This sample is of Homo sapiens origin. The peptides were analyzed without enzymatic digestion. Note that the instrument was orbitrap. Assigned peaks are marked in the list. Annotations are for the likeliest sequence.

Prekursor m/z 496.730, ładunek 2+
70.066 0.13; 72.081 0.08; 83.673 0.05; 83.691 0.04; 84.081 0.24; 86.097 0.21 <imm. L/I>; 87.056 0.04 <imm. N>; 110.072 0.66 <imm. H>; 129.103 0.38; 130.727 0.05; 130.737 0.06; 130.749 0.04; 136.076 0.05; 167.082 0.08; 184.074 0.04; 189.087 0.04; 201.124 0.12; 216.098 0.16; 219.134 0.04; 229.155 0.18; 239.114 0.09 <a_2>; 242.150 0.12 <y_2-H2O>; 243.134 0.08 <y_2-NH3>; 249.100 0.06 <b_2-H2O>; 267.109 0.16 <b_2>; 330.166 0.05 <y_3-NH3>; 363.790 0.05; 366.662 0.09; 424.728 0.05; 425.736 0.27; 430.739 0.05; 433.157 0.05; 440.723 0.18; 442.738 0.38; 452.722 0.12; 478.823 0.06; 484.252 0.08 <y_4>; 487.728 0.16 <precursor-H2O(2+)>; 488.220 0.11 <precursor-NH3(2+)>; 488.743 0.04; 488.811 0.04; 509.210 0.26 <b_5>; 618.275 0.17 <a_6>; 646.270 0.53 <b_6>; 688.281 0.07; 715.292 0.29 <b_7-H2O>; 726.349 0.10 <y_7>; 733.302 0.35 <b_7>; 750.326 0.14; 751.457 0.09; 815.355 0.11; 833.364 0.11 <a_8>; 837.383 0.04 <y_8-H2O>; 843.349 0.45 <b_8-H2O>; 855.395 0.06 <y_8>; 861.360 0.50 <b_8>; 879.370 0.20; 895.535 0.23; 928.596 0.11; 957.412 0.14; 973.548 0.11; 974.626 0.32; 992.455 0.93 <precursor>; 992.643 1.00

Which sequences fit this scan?
- HENGAHSQL [firm]

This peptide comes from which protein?
T-box transcription factor TBX4 (TBX4, P57082), residues 305 to 313.

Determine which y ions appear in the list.
y4, y7 and y8.